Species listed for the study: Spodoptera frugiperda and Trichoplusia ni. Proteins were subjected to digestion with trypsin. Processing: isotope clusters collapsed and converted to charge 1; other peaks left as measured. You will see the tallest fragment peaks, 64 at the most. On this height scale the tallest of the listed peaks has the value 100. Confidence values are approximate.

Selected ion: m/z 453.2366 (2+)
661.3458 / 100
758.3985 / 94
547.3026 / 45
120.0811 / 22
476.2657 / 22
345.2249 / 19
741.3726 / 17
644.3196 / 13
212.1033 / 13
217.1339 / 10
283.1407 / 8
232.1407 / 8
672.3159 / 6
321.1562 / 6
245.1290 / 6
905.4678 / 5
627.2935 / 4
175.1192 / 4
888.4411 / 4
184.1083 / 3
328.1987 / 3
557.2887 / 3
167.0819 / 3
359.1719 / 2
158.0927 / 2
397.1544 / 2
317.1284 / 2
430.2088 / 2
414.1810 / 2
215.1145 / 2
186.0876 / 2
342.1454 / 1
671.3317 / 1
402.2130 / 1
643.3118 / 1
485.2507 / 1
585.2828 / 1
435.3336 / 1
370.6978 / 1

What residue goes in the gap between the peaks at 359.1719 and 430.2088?
Here the gap is 71.0369, a match for alanine (A) with its residue mass of 71.0371.

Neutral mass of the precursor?
Multiplying (m/z − 1.00728) by 2 gives a neutral mass of 904.459 Da.

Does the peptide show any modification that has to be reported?
No, nothing to report.

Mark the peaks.
mz,ion
175.1192,y1 +R
232.1407,y2 +G
345.2249,y3 +L
476.2657,y4 +M
547.3026,y5 +A
661.3458,y6 +N
758.3985,y7 +P
245.1290,b2 +FP
359.1719,b3 +N
430.2088,b4 +A
158.0927,y1-NH3
215.1145,y2-NH3
328.1987,y3-NH3
644.3196,y6-NH3
741.3726,y7-NH3
342.1454,b3-NH3
217.1339,a2
402.2130,a4
905.4678,parent
184.1083,internal PN-CO
186.0876,internal NA
212.1033,internal PN
283.1407,internal PNA
317.1284,internal NAM
414.1810,internal PNAM
120.0811,Imm-F

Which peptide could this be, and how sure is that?
FPNAMLGR (99%)

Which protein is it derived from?
SFRICE_000145 (LOC118276001, A0A2H1W8M4, Spodoptera frugiperda), residues 29 to 36 (other genes whose proteins hold it: 1).

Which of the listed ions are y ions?
y1, y2, y3, y4, y5, y6 and y7.

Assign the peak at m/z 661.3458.
You are looking at y6 at m/z 661.3458, which corresponds to the last 6 residues (NAMLGR), charge 1+.